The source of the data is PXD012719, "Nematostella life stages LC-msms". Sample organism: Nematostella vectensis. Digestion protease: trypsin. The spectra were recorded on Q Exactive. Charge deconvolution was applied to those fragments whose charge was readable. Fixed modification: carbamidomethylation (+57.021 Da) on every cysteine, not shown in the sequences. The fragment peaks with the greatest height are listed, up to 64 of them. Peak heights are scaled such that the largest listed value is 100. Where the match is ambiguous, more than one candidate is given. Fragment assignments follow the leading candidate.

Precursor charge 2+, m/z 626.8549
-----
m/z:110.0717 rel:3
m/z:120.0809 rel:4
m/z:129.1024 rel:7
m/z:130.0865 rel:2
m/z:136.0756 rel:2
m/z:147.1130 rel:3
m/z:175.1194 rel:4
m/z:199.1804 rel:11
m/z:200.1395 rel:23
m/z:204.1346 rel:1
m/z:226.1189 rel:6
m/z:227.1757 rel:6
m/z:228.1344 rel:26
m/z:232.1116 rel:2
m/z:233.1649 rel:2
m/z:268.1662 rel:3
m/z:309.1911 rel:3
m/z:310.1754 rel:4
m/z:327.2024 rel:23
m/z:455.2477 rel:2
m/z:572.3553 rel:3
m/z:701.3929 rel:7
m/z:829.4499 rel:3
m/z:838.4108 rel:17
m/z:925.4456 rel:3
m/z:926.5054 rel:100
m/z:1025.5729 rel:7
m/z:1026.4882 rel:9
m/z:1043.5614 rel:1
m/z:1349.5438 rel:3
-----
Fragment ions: 175.1194: y1; 572.3553: y5; 701.3929: y6; 829.4499: y7; 926.5054: y8; 1025.5729: y9; 228.1344: b2; 327.2024: b3; 455.2477: y8-NH3++; 309.1911: b3-H2O; 310.1754: b3-NH3; 200.1395: a2; 226.1189: internal PQ
Top hit: NLVPQEANVLR, 99%
Modified residues: none | Chemical formula: C54H93N17O17 | Share of listed intensity explained: 73% | Protein: Sodium/potassium-transporting ATPase subunit alpha (NEMVEDRAFT_v1g186331, A7S6M1) | Protein's organism: Nematostella vectensis | Precursor neutral mass: 1251.695 Da | Order not shown by the fragments: N1-L2, A7-L10